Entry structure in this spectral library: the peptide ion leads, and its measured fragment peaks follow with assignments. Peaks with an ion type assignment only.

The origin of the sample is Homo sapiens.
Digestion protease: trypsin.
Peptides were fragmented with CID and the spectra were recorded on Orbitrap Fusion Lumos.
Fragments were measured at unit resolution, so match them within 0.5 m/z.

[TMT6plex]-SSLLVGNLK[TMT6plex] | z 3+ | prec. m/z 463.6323
pk 330.64 0.102 = y4²⁺ / pk 365.32 0.556 = b5²⁺ / pk 376.33 0.686 = y1 / pk 377.29 0.060 = y1 isotope / pk 393.67 0.215 = b6²⁺ / pk 428.28 0.294 = y6-NH3²⁺ or y6-H2O²⁺ / pk 457.75 0.211 = prec-H2O³⁺ / pk 489.45 0.113 = y2 /
pk 507.41 1.000 = b8²⁺ / pk 517.43 0.039 = b3 / pk 586.39 0.048 = y3-NH3 / pk 603.40 0.050 = y3 / pk 630.48 0.299 = b4 / pk 631.54 0.032 = b4 isotope / pk 643.43 0.252 = y4-NH3 / pk 644.44 0.058 = y4-NH3 isotope /
pk 660.48 0.078 = y4 / pk 729.46 0.363 = b5 / pk 730.43 0.205 = b5 isotope / pk 786.51 0.060 = b6 / pk 900.57 0.059 = b7
Certainty: very strong, 99%